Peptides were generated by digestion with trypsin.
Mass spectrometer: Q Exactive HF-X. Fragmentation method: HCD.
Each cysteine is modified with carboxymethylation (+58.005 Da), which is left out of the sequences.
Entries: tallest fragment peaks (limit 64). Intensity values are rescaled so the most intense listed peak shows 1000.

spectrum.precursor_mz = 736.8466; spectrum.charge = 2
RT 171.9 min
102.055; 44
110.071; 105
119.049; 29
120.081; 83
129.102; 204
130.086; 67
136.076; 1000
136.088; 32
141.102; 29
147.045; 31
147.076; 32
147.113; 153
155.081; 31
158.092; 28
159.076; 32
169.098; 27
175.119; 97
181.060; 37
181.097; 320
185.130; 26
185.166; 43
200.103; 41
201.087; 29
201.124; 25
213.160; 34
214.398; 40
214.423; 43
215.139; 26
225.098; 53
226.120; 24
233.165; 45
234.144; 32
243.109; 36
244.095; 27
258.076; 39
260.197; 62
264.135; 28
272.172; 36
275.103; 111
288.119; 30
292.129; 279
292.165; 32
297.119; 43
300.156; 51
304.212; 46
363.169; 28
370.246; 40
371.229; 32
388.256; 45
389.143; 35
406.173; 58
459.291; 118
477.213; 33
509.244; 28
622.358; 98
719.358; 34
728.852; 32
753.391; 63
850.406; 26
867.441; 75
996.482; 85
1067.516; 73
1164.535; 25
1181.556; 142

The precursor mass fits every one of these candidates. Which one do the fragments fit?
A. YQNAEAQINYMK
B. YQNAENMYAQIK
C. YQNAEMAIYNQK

Answer: B
Looking at matched b and y ions, we get 8 for A, 13 for B and 8 for C.

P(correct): 99%
Peak labels:
147.113  y1 +K
260.197  y2 +I
388.256  y3 +Q
459.291  y4 +A
622.358  y5 +Y
753.391  y6 +M
867.441  y7 +N
996.482  y8 +E
1067.516  y9 +A
1181.556  y10 +N
292.129  b2 +YQ
406.173  b3 +N
477.213  b4 +A
129.102  y1-H2O
130.086  y1-NH3
370.246  y3-H2O
371.229  y3-NH3
850.406  y7-NH3
1164.535  y10-NH3
275.103  b2-NH3
389.143  b3-NH3
264.135  a2
200.103  internal-AQ
201.087  internal-AE
243.109  internal-QN
244.095  internal-EN
363.169  internal-YAQ
102.055  Imm-E
136.076  Imm-Y